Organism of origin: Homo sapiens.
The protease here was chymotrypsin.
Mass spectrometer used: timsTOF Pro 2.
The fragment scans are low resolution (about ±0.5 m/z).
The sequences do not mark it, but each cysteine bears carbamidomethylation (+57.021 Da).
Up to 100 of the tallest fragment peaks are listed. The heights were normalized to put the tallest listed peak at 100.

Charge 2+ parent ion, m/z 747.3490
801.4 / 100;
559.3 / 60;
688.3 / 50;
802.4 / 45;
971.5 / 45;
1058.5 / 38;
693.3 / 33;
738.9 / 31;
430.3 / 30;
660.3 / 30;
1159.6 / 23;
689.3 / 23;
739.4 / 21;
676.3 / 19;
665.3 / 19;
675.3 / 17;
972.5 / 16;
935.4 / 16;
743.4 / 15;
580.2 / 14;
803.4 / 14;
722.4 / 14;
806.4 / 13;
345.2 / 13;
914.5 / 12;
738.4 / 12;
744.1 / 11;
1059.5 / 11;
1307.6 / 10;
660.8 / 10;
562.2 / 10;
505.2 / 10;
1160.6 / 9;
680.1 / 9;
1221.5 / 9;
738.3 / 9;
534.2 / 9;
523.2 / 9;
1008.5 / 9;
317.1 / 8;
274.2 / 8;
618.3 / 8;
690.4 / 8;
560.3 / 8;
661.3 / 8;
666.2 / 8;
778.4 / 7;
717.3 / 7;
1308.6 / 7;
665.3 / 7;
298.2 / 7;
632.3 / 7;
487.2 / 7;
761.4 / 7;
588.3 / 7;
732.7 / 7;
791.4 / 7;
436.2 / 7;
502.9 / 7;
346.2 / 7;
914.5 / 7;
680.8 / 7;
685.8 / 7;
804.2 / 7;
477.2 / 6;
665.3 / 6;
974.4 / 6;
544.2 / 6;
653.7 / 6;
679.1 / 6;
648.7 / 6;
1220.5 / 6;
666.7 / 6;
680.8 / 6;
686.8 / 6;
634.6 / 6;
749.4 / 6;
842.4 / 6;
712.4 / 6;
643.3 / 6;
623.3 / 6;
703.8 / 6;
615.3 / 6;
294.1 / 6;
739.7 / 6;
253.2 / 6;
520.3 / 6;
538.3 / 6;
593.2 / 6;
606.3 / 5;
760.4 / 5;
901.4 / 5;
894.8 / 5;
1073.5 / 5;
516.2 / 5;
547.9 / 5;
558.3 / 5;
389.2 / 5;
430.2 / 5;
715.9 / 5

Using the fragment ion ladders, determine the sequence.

At charge 2+, a precursor m/z of 747.3490 gives a neutral mass of 1492.683 Da.

y ions read from the C-terminal end; the starting point is water plus a proton (19.018):
y ion 274.2: +255.2 = a mass that would fit R + V
y ion 430.3: +156.1 = R
y ion 559.3: +129.0 = E
y ion 688.3: +129.0 = E
y ion 801.4: +113.1 = L/I
y ion 914.5: +113.1 = L/I
y ion 971.5: +57.0 = G
y ion 1058.5: +87.0 = S
y ion 1159.6: +101.1 = T
Spacing between the final y ion and MH+: 334.1 = a gap, not read here

The b-ion series, read from the N-terminus, with a start of 1.007 (one proton):
b ion 436.2: +435.2 = a gap, not read here
b ion 523.2: +87.0 = S
b ion 580.2: +57.0 = G
b ion 693.3: +113.1 = L/I
b ion 806.4: +113.1 = L/I
b ion 935.4: +129.0 = E
b ion 1220.5: +285.1 = a mass that would fit E + R, or V + W
b ion 1307.6: +87.1 = S
How far from the last b ion to MH+ minus water? 168.1 = a mass that would fit A + P

Sequence with mass gaps: <gap 334.1>TSGLLEERS<gap 168.1>. Each L may be isoleucine.

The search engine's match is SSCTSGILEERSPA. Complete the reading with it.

334.1: SSC(+57.02), 334.095 by calculation
168.1: PA, 168.090 by calculation
Whole peptide: calculated 1492.683 Da, measured 1492.683.

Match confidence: 0.99
Assigned peaks:
* 274.2 = y3
* 317.1 = b3-H2O
* 430.3 = y4
* 436.2 = b4
* 505.2 = b5-H2O
* 523.2 = b5
* 559.3 = y5
* 560.3 = y5 isotope
* 562.2 = b6-H2O
* 580.2 = b6
* 660.3 = y12^2+
* 665.3 = a7
* 675.3 = b7-H2O
* 688.3 = y6
* 689.3 = y6 isotope
* 693.3 = b7
* 703.8 = y13^2+
* 738.4 = prec-H2O^2+
* 778.4 = a8
* 801.4 = y7
* 802.4 = y7 isotope
* 806.4 = b8
* 914.5 = y8
* 935.4 = b9
* 971.5 = y9
* 972.5 = y9 isotope
* 1058.5 = y10
* 1059.5 = y10 isotope
* 1159.6 = y11
* 1160.6 = y11 isotope
* 1220.5 = b11
* 1307.6 = b12
* 1308.6 = b12 isotope